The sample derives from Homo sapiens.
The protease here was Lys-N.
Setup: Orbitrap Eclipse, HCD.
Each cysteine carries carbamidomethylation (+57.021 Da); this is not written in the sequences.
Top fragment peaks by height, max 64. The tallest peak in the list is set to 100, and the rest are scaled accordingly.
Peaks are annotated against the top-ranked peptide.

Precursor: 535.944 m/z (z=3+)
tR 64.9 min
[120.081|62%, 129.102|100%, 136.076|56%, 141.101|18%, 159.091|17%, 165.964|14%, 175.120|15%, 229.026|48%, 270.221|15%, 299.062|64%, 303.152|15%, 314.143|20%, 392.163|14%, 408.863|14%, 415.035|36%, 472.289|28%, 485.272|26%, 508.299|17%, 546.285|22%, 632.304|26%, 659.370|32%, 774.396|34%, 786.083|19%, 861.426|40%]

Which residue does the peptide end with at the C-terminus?
Leucine or isoleucine, written L/I.

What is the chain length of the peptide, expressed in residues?
It has 13 residues.

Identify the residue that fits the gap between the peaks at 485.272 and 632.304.
Peak-to-peak difference 147.032; matches methionine (M) with oxidation, residue mass 147.035.

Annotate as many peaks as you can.
  546.29 y4+
  659.37 y5+
  774.40 y6+
  861.43 y7+
  485.27 b4+
  632.30 b5+
  120.08 b2-H2O++

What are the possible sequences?
KQEVM[Oxidation]ISDLEERL - secure